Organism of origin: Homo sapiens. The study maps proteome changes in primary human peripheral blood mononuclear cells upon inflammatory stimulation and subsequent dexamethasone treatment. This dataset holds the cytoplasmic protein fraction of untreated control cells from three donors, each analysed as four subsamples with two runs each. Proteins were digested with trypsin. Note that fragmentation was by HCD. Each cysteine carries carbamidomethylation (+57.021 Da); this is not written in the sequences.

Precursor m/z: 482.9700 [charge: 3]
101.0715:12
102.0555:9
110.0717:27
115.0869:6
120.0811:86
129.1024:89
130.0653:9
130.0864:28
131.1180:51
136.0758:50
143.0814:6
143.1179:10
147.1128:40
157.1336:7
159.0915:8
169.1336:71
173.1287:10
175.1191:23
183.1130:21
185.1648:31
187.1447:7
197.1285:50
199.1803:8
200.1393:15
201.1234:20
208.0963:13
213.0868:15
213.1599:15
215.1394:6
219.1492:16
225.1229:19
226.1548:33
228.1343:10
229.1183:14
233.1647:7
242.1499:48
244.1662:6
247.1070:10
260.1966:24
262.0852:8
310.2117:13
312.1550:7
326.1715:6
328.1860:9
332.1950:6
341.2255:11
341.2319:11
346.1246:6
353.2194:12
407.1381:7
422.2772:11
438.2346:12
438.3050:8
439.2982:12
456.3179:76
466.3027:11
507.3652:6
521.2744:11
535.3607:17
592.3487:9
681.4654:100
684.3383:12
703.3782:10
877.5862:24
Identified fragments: 681.4654 is y6, 129.1024 is y1-H2O, 456.3179 is y4, 242.1499 is b2, 147.1128 is y1, 130.0864 is y1-NH3, 877.5862 is y8, 260.1966 is y2, 225.1229 is b2-NH3, 535.3607 is internal PKPVI, 310.2117 is internal PVI, 439.2982 is y8^2, 101.0715 is imm(Q), 422.2772 is internal PVPK, 328.1860 is internal VLD, 438.3050 is y4-H2O, 312.1550 is internal DPV, 326.1715 is internal LDP
Leading candidate: LQVLDPVPKPVIK isolated at M+1, 90%
Modifications: none
Chemical formula: C69H120N16O17
Calculated mass: 1444.9017 Da
Matched intensity: 40%
Cleavages seen: 6 of 12
Precursor neutral mass: 1445.888 Da (M+1 peak)
Order taken from the database: L1-Q2, V3-D5, P6-V7, P8-K9, P10-V11